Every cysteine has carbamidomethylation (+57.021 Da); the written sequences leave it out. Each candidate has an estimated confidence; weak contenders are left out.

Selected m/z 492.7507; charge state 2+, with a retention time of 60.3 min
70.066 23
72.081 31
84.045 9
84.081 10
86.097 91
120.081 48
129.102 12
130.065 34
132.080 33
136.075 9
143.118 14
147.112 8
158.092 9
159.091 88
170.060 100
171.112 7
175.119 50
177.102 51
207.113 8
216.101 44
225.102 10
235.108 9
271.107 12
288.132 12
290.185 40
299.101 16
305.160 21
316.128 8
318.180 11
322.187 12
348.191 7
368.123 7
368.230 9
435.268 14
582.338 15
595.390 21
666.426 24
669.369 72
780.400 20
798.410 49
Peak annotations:
immonium E-H2O 84.05
immonium L/I 86.10
immonium F 120.08
y1-NH3 158.09
immonium W 159.09
y1 175.12
int. SF-CO 207.11
int. SF 235.11
a2 288.13
y2-NH3 305.16
b2 316.13
y2 322.19
int. SFL 348.19
y3 435.27
y4 582.34
y5 669.37
y6-H2O 780.40
y6 798.41
Match: WESFLFR [very high, 99%]
PTMs: none; Matched intensity: 51%; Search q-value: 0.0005; Protein match: Mechanosensitive ion channel MscS domain-containing protein (PHATRDRAFT_44310, B7FTN4); Protein positions: 226-232; Species: Phaeodactylum tricornutum; Observed mass: 983.487 Da; Specificity: one end was not made by the enzyme; Residues the ladder does not order: none

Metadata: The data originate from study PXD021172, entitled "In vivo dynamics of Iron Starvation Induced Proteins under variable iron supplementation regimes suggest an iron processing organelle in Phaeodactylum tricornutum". The origin of the sample is Phaeodactylum tricornutum. Experimental condition: material: cells. Cleavage enzyme: trypsin. Mass spectrometer used: Q Exactive Plus.